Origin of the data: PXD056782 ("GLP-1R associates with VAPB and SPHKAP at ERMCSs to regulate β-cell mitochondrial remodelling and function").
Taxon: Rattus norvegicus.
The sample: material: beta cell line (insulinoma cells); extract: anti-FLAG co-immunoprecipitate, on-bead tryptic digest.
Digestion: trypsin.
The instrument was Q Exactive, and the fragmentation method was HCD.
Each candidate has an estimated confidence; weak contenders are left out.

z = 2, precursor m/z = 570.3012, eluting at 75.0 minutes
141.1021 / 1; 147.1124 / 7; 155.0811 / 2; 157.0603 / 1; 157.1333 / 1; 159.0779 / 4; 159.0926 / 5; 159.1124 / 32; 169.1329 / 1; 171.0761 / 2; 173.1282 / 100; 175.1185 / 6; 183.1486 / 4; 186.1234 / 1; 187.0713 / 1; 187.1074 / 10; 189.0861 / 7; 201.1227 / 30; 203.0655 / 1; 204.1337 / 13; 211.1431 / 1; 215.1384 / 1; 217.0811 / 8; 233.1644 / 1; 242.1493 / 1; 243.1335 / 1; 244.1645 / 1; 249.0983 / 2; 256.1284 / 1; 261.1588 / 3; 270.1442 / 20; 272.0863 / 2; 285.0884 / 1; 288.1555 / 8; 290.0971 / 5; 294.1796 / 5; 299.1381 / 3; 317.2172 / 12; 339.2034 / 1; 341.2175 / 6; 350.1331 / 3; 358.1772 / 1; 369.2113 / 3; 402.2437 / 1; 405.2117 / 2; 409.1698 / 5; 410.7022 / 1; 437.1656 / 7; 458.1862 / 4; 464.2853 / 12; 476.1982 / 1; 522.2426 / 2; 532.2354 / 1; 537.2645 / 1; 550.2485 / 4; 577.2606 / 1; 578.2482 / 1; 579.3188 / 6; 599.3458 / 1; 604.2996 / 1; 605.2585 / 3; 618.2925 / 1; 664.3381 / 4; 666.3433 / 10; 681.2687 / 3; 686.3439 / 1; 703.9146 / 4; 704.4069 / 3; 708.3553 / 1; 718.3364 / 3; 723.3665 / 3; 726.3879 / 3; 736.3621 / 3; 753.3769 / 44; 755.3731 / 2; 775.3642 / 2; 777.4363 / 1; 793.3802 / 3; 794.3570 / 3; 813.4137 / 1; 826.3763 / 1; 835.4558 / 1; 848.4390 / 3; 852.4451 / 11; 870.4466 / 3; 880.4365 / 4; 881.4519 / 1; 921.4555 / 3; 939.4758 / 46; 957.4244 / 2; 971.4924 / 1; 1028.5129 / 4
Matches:
1) SLSVSSDFLGK | 99%
Modifications: none
Elemental formula: C50H82N12O18
Calculated mass: 1138.5870 Da
Mass error: +0.7 ppm
Intensity explained: 63%
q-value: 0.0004
Protein: Coiled coil domain containing 88A (Ccdc88a, A0ABK0LW68)
Residues: 1715-1725
Taxon: Rattus norvegicus
Stretches of unproven order: S1-L2, S6-D7
Peak identities: 147.1124 = y1, 204.1337 = y2, 317.2172 = y3, 464.2853 = y4, 666.3433 = y6, 753.3769 = y7, 852.4451 = y8, 939.4758 = y9, 201.1227 = b2, 288.1555 = b3, 186.1234 = y2-H2O, 187.1074 = y2-NH3, 270.1442 = b3-H2O, 369.2113 = b4-H2O, 173.1282 = a2, 203.0655 = internal SD, 233.1644 = internal FL-CO, 261.1588 = internal FL, 272.0863 = internal SSD-H2O, 290.0971 = internal SSD, 350.1331 = internal SDF, 437.1656 = internal SSDF